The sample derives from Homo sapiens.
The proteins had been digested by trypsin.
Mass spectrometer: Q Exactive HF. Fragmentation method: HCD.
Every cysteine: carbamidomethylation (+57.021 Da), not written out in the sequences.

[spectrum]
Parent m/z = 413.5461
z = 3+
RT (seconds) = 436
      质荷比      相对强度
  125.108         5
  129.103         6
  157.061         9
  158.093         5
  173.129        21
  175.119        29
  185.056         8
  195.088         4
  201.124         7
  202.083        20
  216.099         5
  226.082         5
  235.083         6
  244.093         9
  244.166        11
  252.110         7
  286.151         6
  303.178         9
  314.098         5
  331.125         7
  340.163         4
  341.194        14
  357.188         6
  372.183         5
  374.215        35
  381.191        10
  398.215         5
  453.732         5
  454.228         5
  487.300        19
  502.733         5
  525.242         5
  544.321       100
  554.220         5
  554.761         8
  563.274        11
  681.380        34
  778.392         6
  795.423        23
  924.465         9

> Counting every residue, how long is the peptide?
11 residues in total.

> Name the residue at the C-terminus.
R, that is, arginine.

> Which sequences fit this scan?
LSNENHGIAQR
Match confidence: 99%

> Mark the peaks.
175.119 (y1 +R); 303.178 (y2 +Q); 374.215 (y3 +A); 487.300 (y4 +I); 544.321 (y5 +G); 681.380 (y6 +H); 341.194 (y6++); 795.423 (y7 +N); 398.215 (y7++); 924.465 (y8 +E); 563.274 (y10++ +SN); 201.124 (b2 +LS); 158.093 (y1-NH3); 286.151 (y2-NH3); 357.188 (y3-NH3); 778.392 (y7-NH3); 453.732 (y8-H2O++); 454.228 (y8-NH3++); 554.761 (y10-NH3++); 173.129 (a2); 195.088 (HG internal); 202.083 (SN internal); 216.099 (NE-CO internal); 226.082 (NE-H2O internal); 244.093 (NE internal); 252.110 (NH internal); 331.125 (SNE internal)

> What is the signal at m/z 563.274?
Assignment for m/z 563.274: y10++, i.e. the last 10 residues (SNENHGIAQR), charge 2+.